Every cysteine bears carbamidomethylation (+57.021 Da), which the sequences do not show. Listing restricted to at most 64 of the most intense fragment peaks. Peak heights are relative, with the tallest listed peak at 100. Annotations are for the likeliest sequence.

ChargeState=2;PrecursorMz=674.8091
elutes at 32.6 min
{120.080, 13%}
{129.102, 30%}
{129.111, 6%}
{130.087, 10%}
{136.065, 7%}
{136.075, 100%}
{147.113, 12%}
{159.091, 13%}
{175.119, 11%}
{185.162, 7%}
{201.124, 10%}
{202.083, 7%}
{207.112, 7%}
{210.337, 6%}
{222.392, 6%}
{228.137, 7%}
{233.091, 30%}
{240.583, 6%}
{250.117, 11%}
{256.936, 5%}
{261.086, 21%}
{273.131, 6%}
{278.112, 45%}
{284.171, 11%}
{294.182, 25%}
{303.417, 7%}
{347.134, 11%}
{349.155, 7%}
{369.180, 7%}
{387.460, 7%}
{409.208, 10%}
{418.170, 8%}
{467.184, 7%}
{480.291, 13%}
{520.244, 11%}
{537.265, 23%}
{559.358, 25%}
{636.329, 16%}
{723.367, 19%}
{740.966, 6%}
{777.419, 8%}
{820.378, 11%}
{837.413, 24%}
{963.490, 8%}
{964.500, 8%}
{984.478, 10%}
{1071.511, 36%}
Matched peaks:
136.075 imm(Y)
278.112 b2
1071.511 y9
129.102 y1-H2O
294.182 y2
837.413 y7
537.265 y4
261.086 b2-NH3
723.367 y6
636.329 y5
120.080 imm(F)
147.113 y1
347.134 b3-H2O
520.244 y4-NH3
820.378 y7-NH3
250.117 a2
130.087 y1-NH3
984.478 y8
409.208 y3
202.083 internal NS
Rank 1: YNSFNSVQDFK
Assignment confidence: 0.99
Competing matches: nothing close
PTMs: none; Chemical formula: C61H85N15O20; Cleavages seen: 9 of 10; Protein: DNA primase small subunit (PRI1, P10363); Location: 59-69; Residues the ladder does not order: Y1-N2

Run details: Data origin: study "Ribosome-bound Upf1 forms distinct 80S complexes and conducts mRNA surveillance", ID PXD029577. Origin (species): Saccharomyces cerevisiae. RNase I-digested lysates; anti-FLAG immunopurification of ribosomes; sucrose cushion pelleting; short SDS-PAGE, in-gel trypsin digestion; nanoLC C18 reversed-phase, 60 min gradient; data-dependent HCD MS/MS on Orbitrap Fusion Lumos or Q Exactive. The peptides come from proteins digested with trypsin.